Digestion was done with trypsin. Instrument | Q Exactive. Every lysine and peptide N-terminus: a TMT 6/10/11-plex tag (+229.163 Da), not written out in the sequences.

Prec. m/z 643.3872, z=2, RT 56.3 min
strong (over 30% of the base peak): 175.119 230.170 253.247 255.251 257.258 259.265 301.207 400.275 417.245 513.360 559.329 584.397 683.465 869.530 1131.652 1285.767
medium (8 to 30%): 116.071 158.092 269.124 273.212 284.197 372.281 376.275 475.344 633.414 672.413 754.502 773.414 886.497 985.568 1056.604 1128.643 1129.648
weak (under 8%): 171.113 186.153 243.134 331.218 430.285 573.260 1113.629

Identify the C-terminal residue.
R, that is, arginine.

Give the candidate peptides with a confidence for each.
AVLAVADLER (near certain)

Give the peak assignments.
584.397  b4
417.245  y3
230.170  whole tag
175.119  y1
301.207  b1
400.275  b2
513.360  b3
869.530  b7
683.465  b5
1285.767  p
273.212  a1
372.281  a2
886.497  y8
985.568  y9
773.414  y7
284.197  internal-VLA
158.092  y1-NH3
754.502  b6
243.134  internal-LE
171.113  internal-AV

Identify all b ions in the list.
b1, b2, b3, b4, b5, b6 and b7.

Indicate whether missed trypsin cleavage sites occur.
Count: 0.